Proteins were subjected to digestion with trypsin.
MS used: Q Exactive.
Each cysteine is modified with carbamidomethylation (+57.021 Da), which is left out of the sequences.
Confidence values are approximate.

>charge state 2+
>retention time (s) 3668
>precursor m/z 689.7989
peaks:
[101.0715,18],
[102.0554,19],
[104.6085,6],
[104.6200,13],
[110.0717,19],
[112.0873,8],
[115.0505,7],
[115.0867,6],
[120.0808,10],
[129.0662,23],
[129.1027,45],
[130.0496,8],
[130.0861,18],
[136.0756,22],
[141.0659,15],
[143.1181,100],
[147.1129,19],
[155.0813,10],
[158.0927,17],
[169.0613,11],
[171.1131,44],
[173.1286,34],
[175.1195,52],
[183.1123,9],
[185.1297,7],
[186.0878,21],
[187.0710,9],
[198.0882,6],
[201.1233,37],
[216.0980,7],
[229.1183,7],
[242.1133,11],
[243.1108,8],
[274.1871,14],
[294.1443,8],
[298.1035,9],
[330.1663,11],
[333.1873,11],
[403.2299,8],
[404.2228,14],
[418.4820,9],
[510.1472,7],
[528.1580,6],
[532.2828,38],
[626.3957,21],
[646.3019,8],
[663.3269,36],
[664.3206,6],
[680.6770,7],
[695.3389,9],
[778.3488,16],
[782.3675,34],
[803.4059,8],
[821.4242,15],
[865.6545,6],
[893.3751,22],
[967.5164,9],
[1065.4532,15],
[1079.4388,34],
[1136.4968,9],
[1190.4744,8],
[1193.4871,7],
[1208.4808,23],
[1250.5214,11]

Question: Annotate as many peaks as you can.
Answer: 175.1195 y1 +R, 333.1873 y3 +GT, 404.2228 y4 +A, 532.2828 y6 +GA, 663.3269 y7 +M, 778.3488 y8 +D, 893.3751 y9 +D, 1079.4388 y11 +GE, 1208.4808 y12 +E, 171.1131 b2 +AV, 158.0927 y1-NH3, 646.3019 y7-NH3, 1190.4744 y12-H2O, 143.1181 a2, 102.0554 imm. E, 112.0873 imm. R-NH3

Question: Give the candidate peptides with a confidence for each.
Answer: AVEGEDDMGAAGTR (0.99)